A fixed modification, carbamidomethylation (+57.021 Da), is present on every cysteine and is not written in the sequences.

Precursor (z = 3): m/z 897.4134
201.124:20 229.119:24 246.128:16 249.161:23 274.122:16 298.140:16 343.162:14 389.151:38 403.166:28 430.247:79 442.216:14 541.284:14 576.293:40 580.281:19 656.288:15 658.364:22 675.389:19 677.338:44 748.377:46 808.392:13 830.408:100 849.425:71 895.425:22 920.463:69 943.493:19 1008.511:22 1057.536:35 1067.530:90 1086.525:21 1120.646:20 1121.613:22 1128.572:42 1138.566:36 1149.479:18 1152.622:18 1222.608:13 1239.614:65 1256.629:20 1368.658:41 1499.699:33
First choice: YLDTYYNTDWVQANIGDVEPWK (good)
Mods: none; Chemical formula: C125H172N28O39; Monoisotopic mass: 2689.2336 Da; Precursor mass error: -5.7 ppm; Explained intensity: 36%; Source protein: L-cysteine desulfhydrase Cds1 (cds1, A0A7H8UKD8); Position in protein: 319-340; Protein's organism: Enterobacter cloacae; Order not fixed by the main ion series: Y1-D9, W10-V11, G16-D17, V18-E19, P20-K22
Identified fragments:
mz,ion
249.161,a2
403.166,int. TDW
430.247,y3
541.284,y4-H2O
658.364,y5
830.408,y7
943.493,y8
1057.536,y9
1128.572,y10
1149.479,b9
1239.614,y11-NH3
1256.629,y11

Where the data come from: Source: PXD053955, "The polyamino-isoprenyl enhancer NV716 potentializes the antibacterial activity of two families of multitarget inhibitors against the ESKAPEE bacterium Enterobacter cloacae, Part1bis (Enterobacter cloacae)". Origin (species): Enterobacter cloacae. The sample: strain: ATCC 23355; material: cell lysate; extract: streptavidin enrichment of click-labelled proteins. Proteins were subjected to digestion with trypsin. Spectra were acquired on Q Exactive Plus. The software merged each recognised isotope cluster into one peak at charge 1.